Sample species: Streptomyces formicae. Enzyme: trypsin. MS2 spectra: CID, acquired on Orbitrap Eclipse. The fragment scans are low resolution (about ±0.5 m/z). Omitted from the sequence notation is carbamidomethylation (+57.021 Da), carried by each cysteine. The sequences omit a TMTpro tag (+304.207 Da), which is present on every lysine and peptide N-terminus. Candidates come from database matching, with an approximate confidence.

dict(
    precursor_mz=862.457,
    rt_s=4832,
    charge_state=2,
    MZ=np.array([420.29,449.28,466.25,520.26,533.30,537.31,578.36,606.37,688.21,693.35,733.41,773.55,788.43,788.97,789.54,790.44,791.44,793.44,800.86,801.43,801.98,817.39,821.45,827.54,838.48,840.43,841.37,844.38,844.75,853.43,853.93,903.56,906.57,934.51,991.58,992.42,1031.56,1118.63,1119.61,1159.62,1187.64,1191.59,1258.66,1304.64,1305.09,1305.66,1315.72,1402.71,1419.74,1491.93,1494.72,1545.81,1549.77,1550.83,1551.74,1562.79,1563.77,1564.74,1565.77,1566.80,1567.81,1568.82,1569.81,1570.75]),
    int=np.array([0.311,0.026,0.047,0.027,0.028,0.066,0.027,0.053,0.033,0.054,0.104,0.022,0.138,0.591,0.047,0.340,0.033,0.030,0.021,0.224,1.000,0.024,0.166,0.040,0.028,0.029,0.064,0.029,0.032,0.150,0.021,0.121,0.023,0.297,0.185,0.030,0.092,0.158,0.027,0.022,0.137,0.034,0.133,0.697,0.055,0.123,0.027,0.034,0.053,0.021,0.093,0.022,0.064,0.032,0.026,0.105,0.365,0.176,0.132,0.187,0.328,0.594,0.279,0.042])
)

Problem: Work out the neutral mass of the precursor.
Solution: The m/z less the proton mass (1.00728), all multiplied by 2, is 1722.899 Da.

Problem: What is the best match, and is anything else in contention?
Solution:
#1 DWSQLGPVAGSFR	99%

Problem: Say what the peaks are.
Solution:
- b1, 420.29
- y4-NH3, 449.28
- y4, 466.25
- y5-NH3, 520.26
- y5, 537.31
- a2, 578.36
- b2, 606.37
- b3, 693.35
- y7, 733.41
- y8, 790.44
- y8 13C, 791.44
- a4, 793.44
- b4, 821.45
- precursor-H2O++, 853.43
- y9, 903.56
- a5, 906.57
- b5, 934.51
- b6, 991.58
- b6 13C, 992.42
- y10, 1031.56
- y11, 1118.63
- y11 13C, 1119.61
- a8, 1159.62
- b8, 1187.64
- b9, 1258.66
- y12, 1304.64
- b10, 1315.72
- b11, 1402.71
- b12, 1549.77
- b12 13C, 1550.83

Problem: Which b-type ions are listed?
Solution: b1, b2, b3, b4, b5, b6, b8, b9, b10, b11 and b12.

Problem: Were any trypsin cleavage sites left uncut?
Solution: None present.